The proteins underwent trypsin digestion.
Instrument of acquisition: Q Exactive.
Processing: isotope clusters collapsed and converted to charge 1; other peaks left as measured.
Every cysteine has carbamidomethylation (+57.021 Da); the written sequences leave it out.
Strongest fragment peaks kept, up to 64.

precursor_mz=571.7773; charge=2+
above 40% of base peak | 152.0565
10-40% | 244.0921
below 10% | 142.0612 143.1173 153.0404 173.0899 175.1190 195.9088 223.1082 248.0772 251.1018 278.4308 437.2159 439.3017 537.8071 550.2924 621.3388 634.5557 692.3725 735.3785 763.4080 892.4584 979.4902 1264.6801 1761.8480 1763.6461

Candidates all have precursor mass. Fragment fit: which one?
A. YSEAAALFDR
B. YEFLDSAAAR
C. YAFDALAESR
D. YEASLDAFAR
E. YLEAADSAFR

The answer is YSEAAALFDR, option A. Count the b and y ions that match: 9 for A, 2 for B, 2 for C, 3 for D and 2 for E.

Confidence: confident, 99%
Ion assignments: [(175.1190, "y1"), (437.2159, "y3"), (550.2924, "y4"), (621.3388, "y5"), (692.3725, "y6"), (763.4080, "y7"), (892.4584, "y8"), (979.4902, "y9"), (251.1018, "b2"), (223.1082, "a2")]